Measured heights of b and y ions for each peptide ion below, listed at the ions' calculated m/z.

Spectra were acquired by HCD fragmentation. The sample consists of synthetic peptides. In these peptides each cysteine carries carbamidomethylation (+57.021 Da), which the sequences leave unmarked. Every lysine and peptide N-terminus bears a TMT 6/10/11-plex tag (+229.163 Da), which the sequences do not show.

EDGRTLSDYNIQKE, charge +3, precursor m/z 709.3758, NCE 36
148.060 87 y1
344.185 87 b4^2+
359.213 65 b1
451.251 43 b6^2+
474.240 304 b2
505.318 326 y2
552.280 999 b8^2+
633.377 369 y3
690.833 239 b10^2+
746.461 152 y4
747.375 43 b11^2+
811.405 65 b12^2+
826.944 282 y12^2+
860.504 87 y5
884.457 130 y13^2+
1023.567 261 y6
1103.553 65 b8

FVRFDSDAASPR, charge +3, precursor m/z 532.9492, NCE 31
175.119 133 y1
316.708 133 b3^2+
430.241 67 y4
447.755 999 b5^2+
501.278 266 y5
548.785 333 b7^2+
663.338 67 b10^2+
703.337 133 y7

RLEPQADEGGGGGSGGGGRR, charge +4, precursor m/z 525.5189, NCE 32
175.119 182 y1
193.639 23 b1^2+
250.181 23 b2^2+
251.646 68 y5^2+
280.157 136 y6^2+
314.703 976 b3^2+
323.673 91 y7^2+
352.183 68 y8^2+
363.229 68 b4^2+
380.694 68 y9^2+
409.205 136 y10^2+
427.258 272 b5^2+
437.716 136 y11^2+
445.263 23 y4
462.777 114 b6^2+
466.226 795 y12^2+
491.226 159 y17^3+
502.284 68 y5
520.290 908 b7^2+
530.748 818 y13^2+
559.306 114 y6
584.812 295 b8^2+
588.261 500 y14^2+
613.322 159 b9^2+
623.780 500 y15^2+
628.398 91 b3
641.833 182 b10^2+
642.319 386 b19^3+
670.344 204 b11^2+
687.809 68 y16^2+
698.855 204 b12^2+
727.365 409 b13^2+
736.335 999 y17^2+
770.881 91 b14^2+
799.392 45 b15^2+
800.857 23 y18^2+
853.509 23 b5
857.399 23 y19^2+

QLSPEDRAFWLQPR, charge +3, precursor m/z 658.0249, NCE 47
120.081 290 imm(F)
175.119 430 y1
272.172 559 y2
358.229 999 b1
400.230 130 y3
471.313 519 b2
513.314 260 y4
528.288 160 b7^2+
537.304 150 y8^2+
558.345 639 b3
563.806 60 b8^2+
594.817 80 y9^2+
637.341 120 b9^2+
699.394 270 y5
707.865 50 y11^2+
730.380 60 b10^2+
784.440 100 b5
846.462 170 y6
899.467 130 b6
917.499 210 y7

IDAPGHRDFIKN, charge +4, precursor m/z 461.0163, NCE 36
133.061 150 y1
343.254 120 b1
364.531 90 b8^3+
386.891 20 y7^3+
413.554 40 b9^3+
433.253 10 y5^2+
438.249 60 y9^3+
458.281 999 b2
488.780 10 b7^2+
490.319 420 y2
511.303 50 y6^2+
529.318 470 b3
546.293 450 b8^2+
570.335 230 b11^3+
579.833 130 y7^2+
603.403 40 y3
608.343 370 y8^2+
619.828 250 b9^2+
626.371 20 b4
656.870 190 y9^2+
676.370 30 b10^2+
683.393 50 b5
692.388 10 y10^2+
750.471 10 y4
865.498 20 y5

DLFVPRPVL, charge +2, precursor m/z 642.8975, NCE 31
345.197 360 b1
458.281 210 b2
484.324 30 y4
577.350 50 b8^2+
581.377 480 y5
605.350 519 b3
680.445 140 y6
704.418 999 b4
801.471 20 b5
827.514 180 y7
940.598 270 y8

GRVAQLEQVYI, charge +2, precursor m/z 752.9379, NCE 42
132.102 40 y1
287.192 10 b1
295.165 180 y2
371.232 230 b5^2+
427.774 160 b6^2+
443.293 70 b2
492.295 999 b7^2+
556.325 979 b8^2+
605.859 80 b9^2+
613.398 80 b4
741.457 140 b5
854.541 50 b6
983.584 440 b7
1111.642 200 b8
1210.711 20 b9

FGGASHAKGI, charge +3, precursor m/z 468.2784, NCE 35
189.123 10 y2
377.239 60 b1
377.742 280 y5^2+
393.708 579 b6^2+
421.258 60 y6^2+
429.227 210 b7^2+
434.260 30 b2
485.288 10 y8^2+
491.282 170 b3
513.798 70 y9^2+
546.381 629 y3
562.319 460 b4
617.418 859 y4
649.351 999 b5
754.477 50 y5
786.410 30 b6
841.509 20 y6
857.447 10 b7

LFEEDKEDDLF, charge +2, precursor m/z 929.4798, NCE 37
166.086 40 y1
343.254 420 b1
490.323 170 b2
619.365 180 b3
675.371 60 b7^2+
732.885 330 b8^2+
748.408 120 b4
790.398 999 b9^2+
846.940 120 b10^2+
863.435 450 b5
995.525 260 y6
1110.552 100 y7
1239.594 80 y8
1368.637 80 y9

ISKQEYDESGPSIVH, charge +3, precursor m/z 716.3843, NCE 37
156.077 999 y1
255.145 190 y2
343.254 60 b1
368.229 10 y3
394.276 20 b3^2+
430.286 10 b2
458.305 50 b4^2+
522.826 160 b5^2+
552.314 10 y5
604.358 80 b6^2+
661.871 410 b7^2+
726.393 230 b8^2+
769.909 240 b9^2+
798.419 420 b10^2+
846.946 60 b11^2+
890.462 310 b12^2+
947.004 30 b13^2+
996.538 40 b14^2+
1044.645 10 b5
1322.736 30 b7
1451.778 20 b8

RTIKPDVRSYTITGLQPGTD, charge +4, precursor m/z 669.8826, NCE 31
134.045 30 y1
235.092 200 y2
292.114 60 y3
386.271 10 b1
389.167 939 y4
390.585 10 b6^3+
479.334 20 b4^2+
585.374 340 b6^2+
592.689 20 b11^3+
630.384 40 b12^3+
664.067 60 b13^3+
683.074 500 b14^3+
720.768 509 b15^3+
763.455 999 b16^3+
814.813 20 b18^3+
945.072 20 b12^2+
995.596 10 b13^2+
1024.107 150 b14^2+
1080.649 170 b15^2+
1144.678 10 b16^2+
1169.741 30 b6

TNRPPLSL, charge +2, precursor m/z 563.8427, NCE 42
132.102 191 y1
219.134 298 y2
331.218 425 b1
349.711 106 b4^2+
398.237 85 b5^2+
398.737 21 y7^2+
429.271 191 y4
445.261 298 b2
454.779 128 b6^2+
498.295 276 b7^2+
526.324 999 y5
601.362 128 b3
682.425 64 y6
796.468 128 y7